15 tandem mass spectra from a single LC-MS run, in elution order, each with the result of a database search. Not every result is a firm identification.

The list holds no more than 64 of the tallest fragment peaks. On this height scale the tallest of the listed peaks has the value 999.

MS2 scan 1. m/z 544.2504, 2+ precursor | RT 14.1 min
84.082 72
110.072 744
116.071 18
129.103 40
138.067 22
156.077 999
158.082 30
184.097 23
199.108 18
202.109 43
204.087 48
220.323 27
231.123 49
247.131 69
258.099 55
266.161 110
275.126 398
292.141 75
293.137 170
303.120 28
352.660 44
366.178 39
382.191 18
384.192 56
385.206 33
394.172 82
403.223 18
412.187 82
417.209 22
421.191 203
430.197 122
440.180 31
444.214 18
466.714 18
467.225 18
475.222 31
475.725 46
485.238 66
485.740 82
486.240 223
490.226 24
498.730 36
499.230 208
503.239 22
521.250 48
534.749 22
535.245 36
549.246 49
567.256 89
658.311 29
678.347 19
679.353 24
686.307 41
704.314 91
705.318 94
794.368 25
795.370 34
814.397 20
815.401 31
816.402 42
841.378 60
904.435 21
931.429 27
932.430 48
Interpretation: none found

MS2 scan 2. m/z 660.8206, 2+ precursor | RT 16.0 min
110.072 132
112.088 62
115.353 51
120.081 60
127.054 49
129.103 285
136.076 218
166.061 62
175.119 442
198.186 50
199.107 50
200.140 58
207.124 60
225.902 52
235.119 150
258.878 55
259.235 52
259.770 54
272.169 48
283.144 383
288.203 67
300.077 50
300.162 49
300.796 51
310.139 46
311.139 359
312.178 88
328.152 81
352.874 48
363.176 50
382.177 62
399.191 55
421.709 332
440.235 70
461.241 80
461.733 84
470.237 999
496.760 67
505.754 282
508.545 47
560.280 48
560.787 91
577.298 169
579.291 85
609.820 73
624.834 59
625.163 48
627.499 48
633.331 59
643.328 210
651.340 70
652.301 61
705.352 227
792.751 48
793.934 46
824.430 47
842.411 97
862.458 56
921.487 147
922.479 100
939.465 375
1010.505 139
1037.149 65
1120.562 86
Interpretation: not identified

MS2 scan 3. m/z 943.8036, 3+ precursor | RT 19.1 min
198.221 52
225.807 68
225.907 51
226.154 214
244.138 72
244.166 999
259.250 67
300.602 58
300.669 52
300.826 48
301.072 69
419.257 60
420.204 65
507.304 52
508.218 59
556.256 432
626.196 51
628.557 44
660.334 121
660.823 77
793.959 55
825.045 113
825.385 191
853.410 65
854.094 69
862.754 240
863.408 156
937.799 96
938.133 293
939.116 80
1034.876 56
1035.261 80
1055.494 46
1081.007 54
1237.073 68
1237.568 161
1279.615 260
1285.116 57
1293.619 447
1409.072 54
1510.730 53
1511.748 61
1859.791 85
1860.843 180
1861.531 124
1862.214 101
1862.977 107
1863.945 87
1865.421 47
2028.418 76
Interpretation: RSVSHGSNHTQKPDEQRSEPSAGIPK - 60%
Peak assignments: y2 (244.17), y14 (1510.73), y24^3 (862.75), b2 (244.14), b8 (825.39), b12^2 (660.33), b19^2 (1081.01), b23^2 (1237.07), b24^2 (1293.62), y2-H2O (226.15), b24-NH3^2 (1285.12), precursor-H2O^3 (937.80), precursor-NH3^3 (938.13), b23^2 isotope (1237.57)

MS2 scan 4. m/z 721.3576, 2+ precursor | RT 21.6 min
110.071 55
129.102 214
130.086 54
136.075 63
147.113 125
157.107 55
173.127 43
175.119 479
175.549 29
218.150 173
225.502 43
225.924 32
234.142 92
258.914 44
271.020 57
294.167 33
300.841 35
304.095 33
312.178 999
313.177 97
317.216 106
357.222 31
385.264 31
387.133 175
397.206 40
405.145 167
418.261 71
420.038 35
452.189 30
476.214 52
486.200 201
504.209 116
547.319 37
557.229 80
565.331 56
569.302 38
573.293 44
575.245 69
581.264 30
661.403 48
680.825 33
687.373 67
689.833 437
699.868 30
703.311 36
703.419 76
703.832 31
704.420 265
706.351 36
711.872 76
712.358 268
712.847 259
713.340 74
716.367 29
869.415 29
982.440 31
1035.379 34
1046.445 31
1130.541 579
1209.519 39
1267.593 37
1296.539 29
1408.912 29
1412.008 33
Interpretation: unassigned

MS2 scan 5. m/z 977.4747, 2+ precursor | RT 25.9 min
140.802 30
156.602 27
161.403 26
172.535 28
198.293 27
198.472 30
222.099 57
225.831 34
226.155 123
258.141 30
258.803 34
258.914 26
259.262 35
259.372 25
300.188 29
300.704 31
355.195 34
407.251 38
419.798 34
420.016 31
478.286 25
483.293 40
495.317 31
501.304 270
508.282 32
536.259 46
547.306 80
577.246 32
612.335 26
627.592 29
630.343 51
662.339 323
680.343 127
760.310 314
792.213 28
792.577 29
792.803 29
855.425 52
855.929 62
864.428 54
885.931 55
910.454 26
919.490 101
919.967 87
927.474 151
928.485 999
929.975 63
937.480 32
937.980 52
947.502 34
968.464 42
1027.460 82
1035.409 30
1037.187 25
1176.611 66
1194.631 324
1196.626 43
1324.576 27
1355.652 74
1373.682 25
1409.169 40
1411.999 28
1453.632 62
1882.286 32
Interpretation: none found

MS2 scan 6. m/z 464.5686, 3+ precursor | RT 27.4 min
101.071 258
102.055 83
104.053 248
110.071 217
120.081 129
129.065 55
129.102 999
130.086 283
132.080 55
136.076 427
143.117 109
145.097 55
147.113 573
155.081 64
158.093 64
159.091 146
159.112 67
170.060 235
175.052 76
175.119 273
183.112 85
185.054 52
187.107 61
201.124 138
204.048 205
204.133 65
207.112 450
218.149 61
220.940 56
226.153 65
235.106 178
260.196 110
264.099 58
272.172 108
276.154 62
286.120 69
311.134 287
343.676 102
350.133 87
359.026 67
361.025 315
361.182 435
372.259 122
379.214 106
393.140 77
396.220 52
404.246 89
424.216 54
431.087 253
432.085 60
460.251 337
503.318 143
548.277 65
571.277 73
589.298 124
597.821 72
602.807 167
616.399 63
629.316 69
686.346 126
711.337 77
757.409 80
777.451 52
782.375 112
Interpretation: unidentified

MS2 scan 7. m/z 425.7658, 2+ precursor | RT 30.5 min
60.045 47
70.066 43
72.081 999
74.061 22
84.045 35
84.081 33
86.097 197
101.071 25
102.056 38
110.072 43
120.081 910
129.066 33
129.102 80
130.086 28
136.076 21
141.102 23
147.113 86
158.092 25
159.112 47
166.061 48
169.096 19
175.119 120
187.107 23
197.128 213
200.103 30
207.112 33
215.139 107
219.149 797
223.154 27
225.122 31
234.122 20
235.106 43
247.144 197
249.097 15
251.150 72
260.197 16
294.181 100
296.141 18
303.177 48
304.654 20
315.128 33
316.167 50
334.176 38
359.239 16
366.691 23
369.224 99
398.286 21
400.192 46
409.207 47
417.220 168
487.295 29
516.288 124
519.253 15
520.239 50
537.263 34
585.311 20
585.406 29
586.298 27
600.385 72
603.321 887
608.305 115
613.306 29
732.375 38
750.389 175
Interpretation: IHLQIAR - 70%
Peak assignments: y1 (175.12), y3 (359.24), y4 (487.30), y5 (600.39), y6^2 (369.22), b2 (251.15), y1-NH3 (158.09), a2 (223.15), Imm-Q-NH3 (84.05), Imm-L/I (86.10), Imm-Q (101.07), Imm-H (110.07)
Probable co-eluting peptide: VFSVNGAR (2+), giving b2 (247.14), y3 (303.18), b3 (334.18), y4 (417.22), y5 (516.29), y6 (603.32), y7 (750.39)

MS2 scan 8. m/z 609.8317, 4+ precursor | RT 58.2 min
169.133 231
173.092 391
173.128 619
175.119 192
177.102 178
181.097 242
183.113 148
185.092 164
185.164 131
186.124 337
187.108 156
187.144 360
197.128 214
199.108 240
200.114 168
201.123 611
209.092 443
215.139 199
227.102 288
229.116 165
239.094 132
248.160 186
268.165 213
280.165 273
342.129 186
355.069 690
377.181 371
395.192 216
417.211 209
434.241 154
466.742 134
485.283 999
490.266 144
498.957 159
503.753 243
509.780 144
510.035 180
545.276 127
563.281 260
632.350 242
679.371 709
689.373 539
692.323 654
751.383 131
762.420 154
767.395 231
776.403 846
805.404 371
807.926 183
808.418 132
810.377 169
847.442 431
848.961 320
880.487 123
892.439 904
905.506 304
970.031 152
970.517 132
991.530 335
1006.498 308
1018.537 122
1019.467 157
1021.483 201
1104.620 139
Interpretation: ATIDPELNEIHVLSGLSKDKEK - 90%
Monoisotopic mass: 2435.2908 Da
Error: +2.8 ppm
Peak assignments: y9 (991.53), y10 (1104.62), y13^3 (485.28), y15^2 (848.96), y16^2 (905.51), y17^2 (970.03), y18^2 (1018.54), y18^3 (679.37), b2 (173.09), b3-H2O (268.17)
Probable co-eluting peptide: EPVSLEEWTK (2+), giving b2 (227.10), y2 (248.16), y3 (434.24), y4 (563.28), y5 (692.32), y6 (805.40), y7 (892.44)

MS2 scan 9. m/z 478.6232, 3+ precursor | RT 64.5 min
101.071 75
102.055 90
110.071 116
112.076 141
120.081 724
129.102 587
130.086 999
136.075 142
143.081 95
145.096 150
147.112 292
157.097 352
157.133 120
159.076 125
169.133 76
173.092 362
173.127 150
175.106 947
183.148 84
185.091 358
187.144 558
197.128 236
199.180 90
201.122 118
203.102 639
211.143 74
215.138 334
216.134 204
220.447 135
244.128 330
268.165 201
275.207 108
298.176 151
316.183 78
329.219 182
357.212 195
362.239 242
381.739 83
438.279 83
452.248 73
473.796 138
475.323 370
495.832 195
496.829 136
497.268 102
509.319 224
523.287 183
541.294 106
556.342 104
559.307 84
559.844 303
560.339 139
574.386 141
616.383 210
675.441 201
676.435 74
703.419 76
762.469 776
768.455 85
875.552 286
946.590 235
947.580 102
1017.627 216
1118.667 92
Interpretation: not identified

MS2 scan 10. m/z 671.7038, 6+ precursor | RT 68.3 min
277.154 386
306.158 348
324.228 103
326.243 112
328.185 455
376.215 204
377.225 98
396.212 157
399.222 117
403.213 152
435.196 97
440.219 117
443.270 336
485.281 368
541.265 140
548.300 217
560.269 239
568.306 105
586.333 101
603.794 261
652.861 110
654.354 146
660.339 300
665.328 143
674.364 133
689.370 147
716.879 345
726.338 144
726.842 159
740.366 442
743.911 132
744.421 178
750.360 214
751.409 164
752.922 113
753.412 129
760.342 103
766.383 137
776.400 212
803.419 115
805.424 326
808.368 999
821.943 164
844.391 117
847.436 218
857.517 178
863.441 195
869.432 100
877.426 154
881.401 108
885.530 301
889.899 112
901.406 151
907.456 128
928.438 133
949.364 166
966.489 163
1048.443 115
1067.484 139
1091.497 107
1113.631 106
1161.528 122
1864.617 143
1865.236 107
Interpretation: VLLLKEDHEGLGISITGGKEHGVPILISEIHPGQPADR - 90%
Monoisotopic mass: 4024.1746 Da
Error: +1.1 ppm
Peak assignments: y7 (740.37), y8 (877.43), y11^2 (603.79), y12^2 (660.34), y13^2 (716.88), y15^2 (821.94), y15^3 (548.30), y23^3 (803.42), b3 (326.24), b12^2 (652.86), b14^2 (752.92), y4-H2O (440.22), b14-H2O^2 (743.91), int(PIL) (324.23)

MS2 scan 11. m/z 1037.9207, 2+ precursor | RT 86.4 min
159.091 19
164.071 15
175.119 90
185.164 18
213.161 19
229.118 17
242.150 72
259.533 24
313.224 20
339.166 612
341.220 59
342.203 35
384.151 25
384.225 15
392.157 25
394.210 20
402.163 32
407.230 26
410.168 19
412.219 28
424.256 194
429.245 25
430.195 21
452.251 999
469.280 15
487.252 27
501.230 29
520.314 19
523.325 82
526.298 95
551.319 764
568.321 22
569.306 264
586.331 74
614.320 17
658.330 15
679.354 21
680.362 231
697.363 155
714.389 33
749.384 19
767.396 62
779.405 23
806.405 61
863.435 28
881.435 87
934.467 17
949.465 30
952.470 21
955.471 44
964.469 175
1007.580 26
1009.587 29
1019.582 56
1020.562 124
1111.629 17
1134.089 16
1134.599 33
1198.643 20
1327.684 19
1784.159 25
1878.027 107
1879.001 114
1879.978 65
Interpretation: unknown

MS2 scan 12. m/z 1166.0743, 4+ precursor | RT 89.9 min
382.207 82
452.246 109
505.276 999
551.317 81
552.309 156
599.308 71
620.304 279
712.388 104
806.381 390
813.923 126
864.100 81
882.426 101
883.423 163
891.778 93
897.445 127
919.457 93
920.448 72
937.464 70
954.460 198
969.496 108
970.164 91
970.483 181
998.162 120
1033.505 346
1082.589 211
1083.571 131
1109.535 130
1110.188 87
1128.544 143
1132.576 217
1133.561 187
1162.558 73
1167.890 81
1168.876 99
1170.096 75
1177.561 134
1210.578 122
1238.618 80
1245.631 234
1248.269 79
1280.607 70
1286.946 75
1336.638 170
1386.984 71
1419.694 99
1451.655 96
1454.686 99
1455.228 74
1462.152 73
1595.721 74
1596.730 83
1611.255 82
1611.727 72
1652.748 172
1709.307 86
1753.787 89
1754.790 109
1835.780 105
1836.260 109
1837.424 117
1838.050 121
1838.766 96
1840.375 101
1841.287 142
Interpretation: no confident match

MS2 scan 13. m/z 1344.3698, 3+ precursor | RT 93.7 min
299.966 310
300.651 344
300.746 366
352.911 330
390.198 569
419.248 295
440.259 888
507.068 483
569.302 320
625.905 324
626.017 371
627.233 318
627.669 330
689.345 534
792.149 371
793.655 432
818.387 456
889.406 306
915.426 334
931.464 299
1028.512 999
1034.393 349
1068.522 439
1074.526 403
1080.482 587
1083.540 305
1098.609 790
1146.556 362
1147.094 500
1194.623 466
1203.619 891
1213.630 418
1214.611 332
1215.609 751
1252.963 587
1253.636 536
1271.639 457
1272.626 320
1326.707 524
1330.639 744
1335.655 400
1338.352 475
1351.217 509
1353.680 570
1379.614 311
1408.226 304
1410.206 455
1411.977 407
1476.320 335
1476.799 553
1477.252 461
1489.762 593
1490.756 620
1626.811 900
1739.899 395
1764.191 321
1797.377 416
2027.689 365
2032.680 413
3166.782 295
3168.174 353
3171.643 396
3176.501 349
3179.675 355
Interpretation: FKIGDQEFDHLPALLEFYKIHYLDTTTLIEPAPR - 90%
Monoisotopic mass: 4030.0880 Da
Error: -0.1 ppm
Peak assignments: y4 (440.26), y5 (569.30), y10 (1098.61), y11 (1213.63), y12 (1326.71), y13 (1489.76), y14 (1626.81), y15 (1739.90), y23^2 (1351.22), y25^2 (1476.32), b6 (689.35), b7 (818.39), b9 (1080.48), b11 (1330.64), b19^2 (1146.56), b21^2 (1271.64), b20-NH3^2 (1194.62), precursor-H2O^3 (1338.35), int(LEF) (390.20), y13 isotope (1490.76)

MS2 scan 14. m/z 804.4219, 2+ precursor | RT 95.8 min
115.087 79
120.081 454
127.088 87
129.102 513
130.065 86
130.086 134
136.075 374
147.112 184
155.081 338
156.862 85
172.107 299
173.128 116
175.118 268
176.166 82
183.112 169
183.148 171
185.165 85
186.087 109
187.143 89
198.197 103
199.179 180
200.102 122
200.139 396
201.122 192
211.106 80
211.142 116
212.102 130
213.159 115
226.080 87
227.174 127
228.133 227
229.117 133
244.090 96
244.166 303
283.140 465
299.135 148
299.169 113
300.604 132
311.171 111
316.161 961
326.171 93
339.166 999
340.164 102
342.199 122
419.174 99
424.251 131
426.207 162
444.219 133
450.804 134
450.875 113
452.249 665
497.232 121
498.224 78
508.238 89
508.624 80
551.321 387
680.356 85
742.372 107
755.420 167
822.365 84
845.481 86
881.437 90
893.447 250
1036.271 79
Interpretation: unassigned

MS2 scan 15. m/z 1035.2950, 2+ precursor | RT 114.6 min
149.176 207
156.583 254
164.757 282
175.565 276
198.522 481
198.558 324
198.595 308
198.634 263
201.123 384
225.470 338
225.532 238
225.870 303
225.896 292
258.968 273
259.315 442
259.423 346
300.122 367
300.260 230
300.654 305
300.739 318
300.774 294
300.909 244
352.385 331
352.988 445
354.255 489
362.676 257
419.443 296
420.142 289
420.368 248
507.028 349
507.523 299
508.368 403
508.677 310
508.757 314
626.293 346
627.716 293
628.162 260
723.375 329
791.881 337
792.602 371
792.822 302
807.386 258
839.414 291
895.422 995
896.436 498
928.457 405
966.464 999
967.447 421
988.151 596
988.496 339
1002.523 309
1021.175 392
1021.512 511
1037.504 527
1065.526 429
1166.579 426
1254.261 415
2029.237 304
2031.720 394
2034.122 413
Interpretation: unassigned

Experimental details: Organism(s): Homo sapiens. Sample conditions: strain: HEK293; material: cell lysate; extract: GFP-Trap affinity pull-down. Enzyme used for proteolysis: trypsin. Spectra from Q Exactive HF-X, fragmentation method HCD.